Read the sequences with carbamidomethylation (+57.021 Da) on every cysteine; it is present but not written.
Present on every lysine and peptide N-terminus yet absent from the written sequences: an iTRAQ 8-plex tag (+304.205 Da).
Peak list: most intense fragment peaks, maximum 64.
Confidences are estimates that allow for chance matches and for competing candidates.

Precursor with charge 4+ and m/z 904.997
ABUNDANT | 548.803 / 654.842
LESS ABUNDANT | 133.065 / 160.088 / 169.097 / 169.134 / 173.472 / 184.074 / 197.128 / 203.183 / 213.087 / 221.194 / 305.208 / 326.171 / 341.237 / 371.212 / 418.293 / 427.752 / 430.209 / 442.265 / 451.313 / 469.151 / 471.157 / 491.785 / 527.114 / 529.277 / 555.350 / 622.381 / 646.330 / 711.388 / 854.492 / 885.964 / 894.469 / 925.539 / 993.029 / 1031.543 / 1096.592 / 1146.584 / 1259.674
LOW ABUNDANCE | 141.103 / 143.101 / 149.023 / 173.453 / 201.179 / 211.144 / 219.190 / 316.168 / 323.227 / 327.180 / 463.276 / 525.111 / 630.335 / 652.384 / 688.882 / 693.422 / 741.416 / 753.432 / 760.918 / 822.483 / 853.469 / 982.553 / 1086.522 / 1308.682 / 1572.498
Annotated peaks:
* 141.103 = internal PA-CO
* 169.097 = internal PA
* 169.134 = internal PV-CO
* 197.128 = internal PV
* 211.144 = internal LP
* 213.087 = internal PD
* 326.171 = internal PDL
* 371.212 = b4++
* 427.752 = b5++
* 430.209 = internal PAFN
* 442.265 = b1
* 451.313 = y1
* 463.276 = b6++
* 491.785 = b7++
* 529.277 = internal PAFNV
* 548.803 = b8++
* 555.350 = b2
* 622.381 = y3
* 630.335 = y10++
* 646.330 = b10-NH3++
* 654.842 = b10++
* 693.422 = y4
* 711.388 = b11++
* 741.416 = b4
* 760.918 = b12++
* 854.492 = b5
* 885.964 = y15-NH3++
* 894.469 = y15++
* 925.539 = b6
* 982.553 = b7
* 1031.543 = y8
* 1096.592 = b8
* 1146.584 = y9
* 1259.674 = y10
* 1308.682 = b10
Proposed peptide: HIADLAGNPDLVLPVPAFNVIN(deam)GGSHAGNK, near certain, 98%
Share of listed intensity explained: 66%
Backbone bonds with an ion: 17 of 29
Precursor neutral mass: 3615.959 Da

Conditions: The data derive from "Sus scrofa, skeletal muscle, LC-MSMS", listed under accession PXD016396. This sample is of Sus scrofa domesticus origin. Experimental condition: run type: fraction series; strain: Duroc x Landrace x Large White crossbred; material: longissimus dorsi skeletal muscle; multiplexed diets: control (1.31% lysine), lysine deficiency (0.83% lysine), lysine rescue, pooled reference; fraction: 8. Digestion enzyme: trypsin. Spectra were acquired by HCD fragmentation; the instrument was Orbitrap Fusion.